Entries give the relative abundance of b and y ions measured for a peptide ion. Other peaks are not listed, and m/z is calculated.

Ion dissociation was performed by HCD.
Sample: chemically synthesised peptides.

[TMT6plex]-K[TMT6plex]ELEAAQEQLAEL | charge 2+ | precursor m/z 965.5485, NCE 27
261.145 0.020 y(2)
332.182 0.010 y(3)
445.266 0.020 y(4)
550.839 0.030 b(6)^2
573.324 0.020 y(5)
587.428 0.020 b(1)
614.869 0.090 b(7)^2
679.390 0.230 b(8)^2
716.471 0.020 b(2)
743.419 0.990 b(9)^2
799.961 1.000 b(10)^2
829.555 0.020 b(3)
835.480 0.920 b(11)^2
900.001 0.850 b(12)^2
958.597 0.050 b(4)
1029.635 0.040 b(5)
1100.672 0.060 b(6)
1228.730 0.050 b(7)
1357.773 0.050 b(8)
1485.831 0.020 b(9)

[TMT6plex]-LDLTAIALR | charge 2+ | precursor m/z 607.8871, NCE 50
175.119 1.000 y(1)
288.203 0.100 y(2)
343.254 0.240 b(1)
359.240 0.090 y(3)
458.281 0.970 b(2)
472.324 0.100 y(4)
543.361 0.220 y(5)
571.365 0.360 b(3)
644.409 0.140 y(6)
672.413 0.620 b(4)
743.450 0.430 b(5)
757.493 0.280 y(7)
856.534 0.050 b(6)
872.520 0.060 y(8)

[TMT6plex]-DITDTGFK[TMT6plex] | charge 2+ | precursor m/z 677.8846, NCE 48
345.197 1.000 b(1)
376.276 0.190 y(1)
458.281 0.140 b(2)
523.344 0.060 y(2)
559.329 0.060 b(3)
580.366 0.080 y(3)
674.356 0.230 b(4)
681.413 0.100 y(4)
775.404 0.030 b(5)
796.440 0.020 y(5)
832.425 0.040 b(6)
897.488 0.020 y(6)

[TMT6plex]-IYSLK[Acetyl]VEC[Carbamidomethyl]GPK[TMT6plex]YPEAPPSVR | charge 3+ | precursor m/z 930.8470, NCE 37
175.119 0.680 y(1)
274.187 0.080 y(2)
343.254 1.000 b(1)
361.219 0.040 y(3)
438.773 0.080 b(5)^2
458.272 0.120 y(4)
506.318 0.410 b(2)
555.325 0.770 y(5)
593.350 0.410 b(3)
626.362 0.570 y(6)
706.434 0.260 b(4)
735.419 0.080 y(11)^2
755.405 0.040 y(7)
763.930 0.080 y(12)^2
843.945 0.080 y(13)^2
852.457 0.540 y(8)
876.539 0.380 b(5)
888.510 0.120 b(11)^2
908.467 0.040 y(14)^2
970.042 0.050 b(12)^2
975.608 0.150 b(6)
1015.521 0.130 y(9)
1018.568 0.030 b(13)^2
1043.054 0.030 y(16)^2
1083.089 0.030 b(14)^2
1104.650 0.140 b(7)
1215.661 0.030 b(17)^2
1264.681 0.030 b(8)
1321.702 0.020 b(9)
1372.779 0.030 y(10)
1469.831 0.030 y(11)

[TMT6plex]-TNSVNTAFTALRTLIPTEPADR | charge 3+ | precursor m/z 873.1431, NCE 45
175.119 1.000 y(1)
181.095 0.100 y(3)^2
290.146 0.070 y(2)
331.218 0.150 b(1)
361.183 0.030 y(3)
445.261 0.140 b(2)
458.236 0.700 y(4)
532.293 0.300 b(3)
587.278 0.040 y(5)
631.361 0.270 b(4)
688.326 0.050 y(6)
745.404 0.270 b(5)
753.417 0.050 b(12)^2
777.436 0.030 y(14)^2
785.379 0.270 y(7)
803.941 0.030 b(13)^2
846.452 0.170 b(6)
860.483 0.040 b(14)^2
898.463 0.080 y(8)
917.489 0.210 b(7)
1011.547 0.060 y(9)
1064.557 0.070 b(8)
1112.595 0.080 y(10)
1165.605 0.030 b(9)
1236.642 0.030 b(10)

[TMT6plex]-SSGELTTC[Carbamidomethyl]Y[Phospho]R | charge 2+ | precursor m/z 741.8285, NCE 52
175.119 0.620 y(1)
317.202 0.300 b(1)
404.234 0.170 b(2)
418.149 0.150 y(2)
461.256 0.320 b(3)
578.179 0.060 y(3)
590.298 1.000 b(4)
679.227 0.030 y(4)
703.382 0.190 b(5)
780.275 0.020 y(5)
804.430 0.050 b(6)
893.359 0.020 y(6)

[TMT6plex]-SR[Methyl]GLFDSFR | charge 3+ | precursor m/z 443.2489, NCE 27
175.119 0.210 y(1)
244.163 0.060 b(2)^2
272.674 0.030 b(3)^2
322.187 0.020 y(2)
336.161 0.030 y(5)^2
402.750 0.020 b(5)^2
409.219 0.480 y(3)
460.264 1.000 b(6)^2
503.780 0.370 b(7)^2
524.246 0.140 y(4)
577.314 0.190 b(8)^2
671.315 0.100 y(5)
784.399 0.030 y(6)
841.420 0.040 y(7)
1006.552 0.020 b(7)

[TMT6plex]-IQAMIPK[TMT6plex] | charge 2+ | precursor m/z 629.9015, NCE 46
343.254 0.510 b(1)
376.276 0.350 y(1)
471.313 0.610 b(2)
473.328 1.000 y(2)
542.350 0.740 b(3)
586.413 0.050 y(3)
673.390 0.500 b(4)
717.453 0.020 y(4)
786.474 0.070 b(5)
788.490 0.020 y(5)
916.549 0.010 y(6)

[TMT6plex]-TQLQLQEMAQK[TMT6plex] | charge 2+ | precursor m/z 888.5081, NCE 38
331.218 0.570 b(1)
376.276 0.850 y(1)
459.276 1.000 b(2)
504.334 0.390 y(2)
572.361 0.580 b(3)
575.371 0.400 y(3)
700.419 0.870 b(4)
706.412 0.330 y(4)
813.503 0.320 b(5)
835.455 0.260 y(5)
941.562 0.280 b(6)
963.513 0.260 y(6)
1070.604 0.340 b(7)
1076.597 0.180 y(7)
1201.645 0.140 b(8)
1204.656 0.090 y(8)
1272.682 0.100 b(9)
1317.740 0.070 y(9)
1400.740 0.030 b(10)
1445.798 0.050 y(10)

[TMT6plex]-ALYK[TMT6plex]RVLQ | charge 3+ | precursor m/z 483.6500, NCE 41
147.076 0.537 y(1)
260.160 0.179 y(2)
301.207 0.582 b(1)
414.291 1.000 b(2)
436.798 0.060 y(5)^2
467.810 0.836 b(4)^2
515.330 0.090 y(4)
518.329 0.104 y(6)^2
545.860 0.045 b(5)^2
574.871 0.194 y(7)^2
577.355 0.269 b(3)
595.395 0.104 b(6)^2
872.588 0.075 y(5)
1035.651 0.060 y(6)

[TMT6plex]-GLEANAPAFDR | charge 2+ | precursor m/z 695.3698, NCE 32
175.119 1.000 y(1)
287.192 0.180 b(1)
290.146 0.040 y(2)
400.276 0.200 b(2)
437.214 0.030 y(3)
508.251 0.020 y(4)
529.318 0.410 b(3)
600.355 0.200 b(4)
605.304 0.220 y(5)
676.341 0.130 y(6)
714.398 0.530 b(5)
785.435 0.750 b(6)
790.384 0.120 y(7)
861.421 0.330 y(8)
882.488 0.030 b(7)
953.525 0.190 b(8)
990.464 0.180 y(9)
1100.594 0.070 b(9)
1103.548 0.080 y(10)
1215.621 0.410 b(10)

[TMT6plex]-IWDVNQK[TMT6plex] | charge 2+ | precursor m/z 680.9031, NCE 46
343.254 0.770 b(1)
376.276 0.550 y(1)
504.334 0.180 y(2)
529.334 0.140 b(2)
618.377 0.190 y(3)
644.361 1.000 b(3)
717.446 0.110 y(4)
743.429 0.080 b(4)
832.473 0.050 y(5)
857.472 0.070 b(5)
1018.552 0.040 y(6)